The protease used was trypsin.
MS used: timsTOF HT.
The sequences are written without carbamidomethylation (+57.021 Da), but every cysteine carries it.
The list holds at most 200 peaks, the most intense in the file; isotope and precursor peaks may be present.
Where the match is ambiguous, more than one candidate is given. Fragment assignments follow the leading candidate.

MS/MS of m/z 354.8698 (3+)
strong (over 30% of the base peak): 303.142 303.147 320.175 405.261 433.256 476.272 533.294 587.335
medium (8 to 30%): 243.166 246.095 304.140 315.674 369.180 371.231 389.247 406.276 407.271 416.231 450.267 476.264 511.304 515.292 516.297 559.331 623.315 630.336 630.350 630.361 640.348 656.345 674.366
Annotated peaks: 389.247: y3 +ELK | 476.272: y4 +S | 533.294: y5 +G | 630.350: y6 +P | 315.674: y6(2+) | 450.267: y8(2+) +RL | 320.175: b2 +YR | 433.256: b3 +L | 587.335: b5 +PG | 674.366: b6 +S | 243.166: y2-17 | 371.231: y3-18 | 515.292: y5-18 | 303.147: b2-17 | 416.231: b3-17 | 656.345: b6-18 | 405.261: a3
Top hit: YRLPGSELK 99%
Error: +0.6 ppm
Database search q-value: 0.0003
Observed mass: 1061.588 Da